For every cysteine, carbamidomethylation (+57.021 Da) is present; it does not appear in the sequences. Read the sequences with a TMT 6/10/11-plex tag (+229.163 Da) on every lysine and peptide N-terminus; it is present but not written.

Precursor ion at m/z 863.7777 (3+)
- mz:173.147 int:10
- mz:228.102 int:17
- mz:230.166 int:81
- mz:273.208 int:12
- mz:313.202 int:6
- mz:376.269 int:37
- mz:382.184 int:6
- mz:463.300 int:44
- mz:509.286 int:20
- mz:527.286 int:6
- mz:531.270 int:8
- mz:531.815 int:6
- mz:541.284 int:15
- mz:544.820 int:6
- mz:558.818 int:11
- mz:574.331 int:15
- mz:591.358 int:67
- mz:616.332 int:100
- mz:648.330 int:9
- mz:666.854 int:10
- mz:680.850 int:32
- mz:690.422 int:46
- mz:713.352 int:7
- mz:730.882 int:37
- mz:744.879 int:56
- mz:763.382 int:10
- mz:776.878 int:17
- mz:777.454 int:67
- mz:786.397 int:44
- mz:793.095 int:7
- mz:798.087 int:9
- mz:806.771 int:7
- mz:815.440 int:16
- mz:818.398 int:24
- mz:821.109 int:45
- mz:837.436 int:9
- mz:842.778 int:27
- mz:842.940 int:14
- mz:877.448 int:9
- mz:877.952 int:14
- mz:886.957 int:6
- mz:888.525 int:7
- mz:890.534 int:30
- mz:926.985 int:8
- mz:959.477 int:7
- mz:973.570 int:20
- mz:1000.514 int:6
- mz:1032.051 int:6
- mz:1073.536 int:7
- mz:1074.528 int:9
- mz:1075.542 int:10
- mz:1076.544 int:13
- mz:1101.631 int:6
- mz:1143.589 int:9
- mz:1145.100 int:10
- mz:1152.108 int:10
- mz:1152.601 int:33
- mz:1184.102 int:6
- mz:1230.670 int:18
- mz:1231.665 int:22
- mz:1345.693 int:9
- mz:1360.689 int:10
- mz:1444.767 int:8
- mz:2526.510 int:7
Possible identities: {"M(+15.99)SMKEVDEQM(+15.99)LSVQSK": "leaning", "MSM(+15.99)KEVDEQM(+15.99)LSVQSK": "doubtful"}
Positional isomers that this scan does not fully resolve.
From protein: Tubulin beta-4A chain (Tubb4a, Q9D6F9)
Observed mass: 2588.311 Da
Ions assigned, assuming the first: 376.27 [y1] | 463.30 [y2] | 591.36 [y3] | 690.42 [y4] | 777.45 [y5] | 890.53 [y6] | 541.28 [b5²⁺] | 648.33 [b7²⁺] | 776.88 [b9²⁺] | 574.33 [y3-NH3] | 973.57 [y7-CH4SO] | 1101.63 [y8-CH4SO] | 1230.67 [y9-CH4SO] | 1345.69 [y10-CH4SO] | 1444.77 [y11-CH4SO] | 531.27 [b3-CH4SO] | 888.53 [b4-CH4SO] | 1360.69 [b8-CH4SO] | 230.17 [tag ion] | 1231.67 [y9-CH4SO+i]

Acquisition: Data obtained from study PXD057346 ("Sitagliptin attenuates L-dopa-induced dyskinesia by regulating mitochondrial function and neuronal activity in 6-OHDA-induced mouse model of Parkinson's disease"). The sample derives from Mus musculus. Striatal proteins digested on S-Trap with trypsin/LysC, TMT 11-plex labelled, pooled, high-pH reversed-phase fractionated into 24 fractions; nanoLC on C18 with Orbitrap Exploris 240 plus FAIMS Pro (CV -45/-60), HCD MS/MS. Sample details: run type: fraction series; material: striatum; mixed conditions: vehicle + L-dopa and sitagliptin + L-dopa; fraction: fraction 05. The digest was prepared with trypsin. The spectra come from Orbitrap Exploris 240, and fragmentation was by HCD.